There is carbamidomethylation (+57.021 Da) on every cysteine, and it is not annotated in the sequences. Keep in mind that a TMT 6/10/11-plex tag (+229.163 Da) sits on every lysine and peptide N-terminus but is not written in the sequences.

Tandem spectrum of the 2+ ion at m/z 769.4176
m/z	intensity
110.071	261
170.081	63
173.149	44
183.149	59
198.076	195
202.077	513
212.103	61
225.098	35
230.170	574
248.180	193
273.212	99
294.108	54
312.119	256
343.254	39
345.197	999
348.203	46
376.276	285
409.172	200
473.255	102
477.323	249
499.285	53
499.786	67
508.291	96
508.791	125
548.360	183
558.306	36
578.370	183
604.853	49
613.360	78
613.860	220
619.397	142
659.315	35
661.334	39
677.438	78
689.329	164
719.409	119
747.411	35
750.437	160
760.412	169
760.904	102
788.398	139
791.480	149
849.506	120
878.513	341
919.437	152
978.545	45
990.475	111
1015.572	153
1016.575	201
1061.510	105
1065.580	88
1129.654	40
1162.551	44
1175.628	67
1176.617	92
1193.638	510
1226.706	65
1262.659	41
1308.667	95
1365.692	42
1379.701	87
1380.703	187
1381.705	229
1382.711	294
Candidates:
* N(+0.98)QSEVMAATK, probability 0.99
Modifications: deamidation on N1 | Elemental formula: C59[13C]8H114N14[15N]2O22S | Calculated mass: 1536.8223 Da | Mass error: -1.1 ppm | Share of listed intensity explained: 47% | Bonds covered: 9 of 9 | Neutral mass: 1536.821 Da
Peak annotations:
- 230.170: tag ion
- 345.197: b1
- 376.276: y1
- 473.255: b2
- 477.323: y2
- 548.360: y3
- 619.397: y4
- 661.334: a4
- 689.329: b4
- 750.437: y5
- 760.412: precursor-H2O++
- 760.904: precursor-NH3++
- 788.398: b5
- 849.506: y6
- 919.437: b6
- 978.545: y7
- 990.475: b7
- 1061.510: b8
- 1065.580: y8
- 1162.551: b9
- 1175.628: y9-H2O
- 1176.617: y9-NH3
- 1193.638: y9

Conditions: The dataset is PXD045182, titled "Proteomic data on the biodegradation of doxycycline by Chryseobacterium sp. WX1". The sample material stems from Chryseobacterium sp. P567. Proteins were subjected to digestion with trypsin. How were the spectra acquired? On Orbitrap Exploris 480, using HCD.